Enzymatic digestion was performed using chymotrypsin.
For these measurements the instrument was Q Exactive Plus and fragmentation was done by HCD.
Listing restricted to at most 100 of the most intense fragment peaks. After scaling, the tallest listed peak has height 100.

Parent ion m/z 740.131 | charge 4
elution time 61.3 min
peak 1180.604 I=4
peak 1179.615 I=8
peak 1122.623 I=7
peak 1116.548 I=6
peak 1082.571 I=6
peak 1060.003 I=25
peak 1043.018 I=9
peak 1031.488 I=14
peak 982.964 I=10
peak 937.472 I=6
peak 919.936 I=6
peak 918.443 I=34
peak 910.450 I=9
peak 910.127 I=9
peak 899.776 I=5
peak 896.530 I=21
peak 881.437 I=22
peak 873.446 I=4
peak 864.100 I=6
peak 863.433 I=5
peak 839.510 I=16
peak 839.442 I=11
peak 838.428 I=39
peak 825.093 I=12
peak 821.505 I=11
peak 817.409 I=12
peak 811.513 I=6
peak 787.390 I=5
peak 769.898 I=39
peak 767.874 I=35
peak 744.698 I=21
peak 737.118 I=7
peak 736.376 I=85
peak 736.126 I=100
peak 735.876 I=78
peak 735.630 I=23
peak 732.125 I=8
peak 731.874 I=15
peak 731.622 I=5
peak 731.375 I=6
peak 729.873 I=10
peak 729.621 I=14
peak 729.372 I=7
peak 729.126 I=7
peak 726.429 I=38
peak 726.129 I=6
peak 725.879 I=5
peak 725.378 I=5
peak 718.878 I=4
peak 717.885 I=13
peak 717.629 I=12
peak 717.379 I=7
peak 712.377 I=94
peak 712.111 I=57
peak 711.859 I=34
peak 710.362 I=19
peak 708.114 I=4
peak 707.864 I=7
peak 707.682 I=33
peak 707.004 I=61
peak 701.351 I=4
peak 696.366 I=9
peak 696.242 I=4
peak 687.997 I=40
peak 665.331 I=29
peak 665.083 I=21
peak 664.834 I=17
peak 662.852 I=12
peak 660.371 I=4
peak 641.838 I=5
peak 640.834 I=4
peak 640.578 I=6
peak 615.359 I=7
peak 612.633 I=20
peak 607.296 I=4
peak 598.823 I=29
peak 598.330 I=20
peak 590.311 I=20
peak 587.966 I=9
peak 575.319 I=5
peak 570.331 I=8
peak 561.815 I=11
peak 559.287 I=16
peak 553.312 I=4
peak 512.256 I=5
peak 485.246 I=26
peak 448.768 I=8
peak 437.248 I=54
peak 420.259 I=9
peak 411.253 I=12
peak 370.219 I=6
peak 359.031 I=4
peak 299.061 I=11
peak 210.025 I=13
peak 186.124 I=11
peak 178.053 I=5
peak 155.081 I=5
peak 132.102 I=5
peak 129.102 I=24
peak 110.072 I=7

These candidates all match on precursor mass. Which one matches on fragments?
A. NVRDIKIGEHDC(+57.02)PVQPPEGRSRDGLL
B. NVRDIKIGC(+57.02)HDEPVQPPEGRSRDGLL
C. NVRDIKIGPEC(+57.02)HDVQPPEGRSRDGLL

It's C: NVRDIKIGPEC(+57.02)HDVQPPEGRSRDGLL.

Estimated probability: 0.99
Ions assigned:
132.10 → y1
660.37 → y6
437.25 → y8^2+
598.82 → y11^2+
662.85 → y12^2+
769.90 → y14^2+
838.43 → y15^2+
559.29 → y15^3+
918.44 → y16^2+
612.63 → y16^3+
982.96 → y17^2+
1031.49 → y18^2+
688.00 → y18^3+
1060.00 → y19^2+
707.00 → y19^3+
1116.55 → y20^2+
744.70 → y20^3+
787.39 → y21^3+
825.09 → y22^3+
863.43 → y23^3+
370.22 → b3
485.25 → b4
598.33 → b5
726.43 → b6
839.51 → b7
420.26 → b7^2+
896.53 → b8
448.77 → b8^2+
1122.62 → b10
561.82 → b10^2+
641.84 → b11^2+
710.36 → b12^2+
767.87 → b13^2+
512.26 → b13^3+
817.41 → b14^2+
881.44 → b15^2+
587.97 → b15^3+
1043.02 → b18^2+
1179.62 → y11-17
590.31 → y11-17^2+
821.51 → b7-18
411.25 → b7-18^2+
701.35 → b12-18^2+
186.12 → a2
570.33 → a5
811.51 → a7
735.63 → precursor-18^4+
735.88 → precursor-17^4+
155.08 → internal-GP
110.07 → imm(H)
736.13 → precursor-17^4+ isotope
736.38 → precursor-17^4+ 2nd isotope